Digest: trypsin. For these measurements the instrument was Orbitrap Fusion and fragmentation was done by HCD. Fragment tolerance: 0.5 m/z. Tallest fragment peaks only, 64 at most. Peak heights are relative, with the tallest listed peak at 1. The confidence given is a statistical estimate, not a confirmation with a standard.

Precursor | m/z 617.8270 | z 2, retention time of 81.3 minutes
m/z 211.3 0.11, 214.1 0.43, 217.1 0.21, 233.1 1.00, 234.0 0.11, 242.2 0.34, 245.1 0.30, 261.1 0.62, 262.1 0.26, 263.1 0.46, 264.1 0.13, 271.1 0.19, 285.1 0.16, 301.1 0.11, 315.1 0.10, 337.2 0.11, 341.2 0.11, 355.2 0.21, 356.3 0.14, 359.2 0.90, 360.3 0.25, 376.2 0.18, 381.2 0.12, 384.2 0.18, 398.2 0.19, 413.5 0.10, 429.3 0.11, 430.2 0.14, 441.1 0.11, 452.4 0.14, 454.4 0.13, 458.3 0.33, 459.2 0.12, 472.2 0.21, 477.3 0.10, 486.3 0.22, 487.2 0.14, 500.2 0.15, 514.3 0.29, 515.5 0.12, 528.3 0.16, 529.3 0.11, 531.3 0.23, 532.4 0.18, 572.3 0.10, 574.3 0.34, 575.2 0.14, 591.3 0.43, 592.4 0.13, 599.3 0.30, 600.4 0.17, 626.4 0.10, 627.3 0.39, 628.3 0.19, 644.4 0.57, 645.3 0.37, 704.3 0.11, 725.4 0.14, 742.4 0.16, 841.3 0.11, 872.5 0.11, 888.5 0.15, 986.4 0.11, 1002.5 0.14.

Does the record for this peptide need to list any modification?
Modifications to report: none.

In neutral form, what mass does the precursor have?
1233.639 Da, i.e. (m/z − 1.00728) × 2.

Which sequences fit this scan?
{"LFVGNLPFNVD": "99%"}

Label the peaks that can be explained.
233.1,y2
261.1,b2
514.3,b5-NH3
531.3,b5
591.3,y5
592.4,y5 iso1
626.4,b6-H2O
627.3,b6-NH3
628.3,b6-NH3 iso1
644.4,b6
704.3,y6
888.5,b8
1002.5,b9

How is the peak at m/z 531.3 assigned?
Assignment for m/z 531.3: b5, i.e. the first 5 residues (LFVGN), charge 1+.

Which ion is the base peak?
m/z 233.1 corresponds to y2, i.e. the last 2 residues (VD), charge 1+.

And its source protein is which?
RNA-binding protein CP29B, chloroplastic (CP29B, Q9ZUU4), residues 93 to 103 (shared; other genes: 2).